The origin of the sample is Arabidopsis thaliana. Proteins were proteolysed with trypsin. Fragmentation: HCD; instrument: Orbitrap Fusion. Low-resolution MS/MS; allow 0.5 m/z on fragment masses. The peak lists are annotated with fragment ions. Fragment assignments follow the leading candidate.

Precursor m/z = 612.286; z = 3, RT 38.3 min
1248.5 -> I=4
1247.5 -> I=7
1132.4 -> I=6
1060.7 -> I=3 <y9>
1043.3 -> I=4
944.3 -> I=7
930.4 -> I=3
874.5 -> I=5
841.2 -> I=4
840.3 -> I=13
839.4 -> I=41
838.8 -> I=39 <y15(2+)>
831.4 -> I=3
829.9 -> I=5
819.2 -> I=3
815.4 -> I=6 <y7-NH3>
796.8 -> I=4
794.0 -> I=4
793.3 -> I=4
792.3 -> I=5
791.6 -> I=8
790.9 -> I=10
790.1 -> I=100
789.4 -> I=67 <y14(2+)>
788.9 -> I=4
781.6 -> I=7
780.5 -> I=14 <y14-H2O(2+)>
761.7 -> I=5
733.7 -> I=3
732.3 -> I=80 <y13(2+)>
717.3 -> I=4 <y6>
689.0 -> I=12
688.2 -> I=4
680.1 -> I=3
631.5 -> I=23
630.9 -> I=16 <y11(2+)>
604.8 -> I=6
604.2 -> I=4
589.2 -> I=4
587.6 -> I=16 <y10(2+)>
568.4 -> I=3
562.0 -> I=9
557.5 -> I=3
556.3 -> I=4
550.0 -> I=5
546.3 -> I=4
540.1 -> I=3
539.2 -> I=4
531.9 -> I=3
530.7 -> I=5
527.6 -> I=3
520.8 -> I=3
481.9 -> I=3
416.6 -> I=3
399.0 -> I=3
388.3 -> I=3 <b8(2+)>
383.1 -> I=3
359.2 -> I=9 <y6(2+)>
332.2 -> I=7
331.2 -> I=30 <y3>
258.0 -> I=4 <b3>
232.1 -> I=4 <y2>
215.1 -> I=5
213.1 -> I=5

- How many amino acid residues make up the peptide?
  A total of 17 residues.

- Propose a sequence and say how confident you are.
  SAVDSDSLVEDRDDVGR
Estimated probability: 0.99

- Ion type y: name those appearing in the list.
  y2, y3, y6, y9, y10, y11, y13, y14 and y15.

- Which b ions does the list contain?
  b3 and b8.